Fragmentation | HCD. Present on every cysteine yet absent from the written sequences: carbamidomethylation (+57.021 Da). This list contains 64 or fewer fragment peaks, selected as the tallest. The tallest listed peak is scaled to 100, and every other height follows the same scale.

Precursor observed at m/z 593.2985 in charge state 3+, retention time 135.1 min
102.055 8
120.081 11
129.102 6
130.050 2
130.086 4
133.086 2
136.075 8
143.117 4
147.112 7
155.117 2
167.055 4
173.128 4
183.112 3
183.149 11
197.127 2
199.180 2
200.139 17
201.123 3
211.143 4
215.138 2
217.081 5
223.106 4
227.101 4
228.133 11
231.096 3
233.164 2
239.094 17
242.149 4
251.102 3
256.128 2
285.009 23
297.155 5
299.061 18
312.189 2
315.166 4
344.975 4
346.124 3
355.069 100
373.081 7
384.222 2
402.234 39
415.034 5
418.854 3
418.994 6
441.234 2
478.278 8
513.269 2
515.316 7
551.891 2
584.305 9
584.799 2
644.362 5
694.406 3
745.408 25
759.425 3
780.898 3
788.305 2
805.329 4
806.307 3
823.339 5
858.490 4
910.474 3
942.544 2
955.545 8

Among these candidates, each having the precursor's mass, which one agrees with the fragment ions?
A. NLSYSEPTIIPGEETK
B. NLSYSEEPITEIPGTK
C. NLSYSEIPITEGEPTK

Answer: B
How many b and y ions match? 3 for A, 11 for B and 3 for C.

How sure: 0.99
Fragment assignments: 147.112 y1+, 402.234 y4+, 515.316 y5+, 644.362 y6+, 745.408 y7+, 858.490 y8+, 955.545 y9+, 478.278 y9++, 228.133 b2+, 315.166 b3+, 823.339 b7+, 129.102 y1-H2O+, 130.086 y1-NH3+, 384.222 y4-H2O+, 297.155 b3-H2O+, 805.329 b7-H2O+, 200.139 a2+, 256.128 internal-PGT, 312.189 internal-PIT, 346.124 internal-SEE, 441.234 internal-EPIT, 102.055 E immonium, 136.075 Y immonium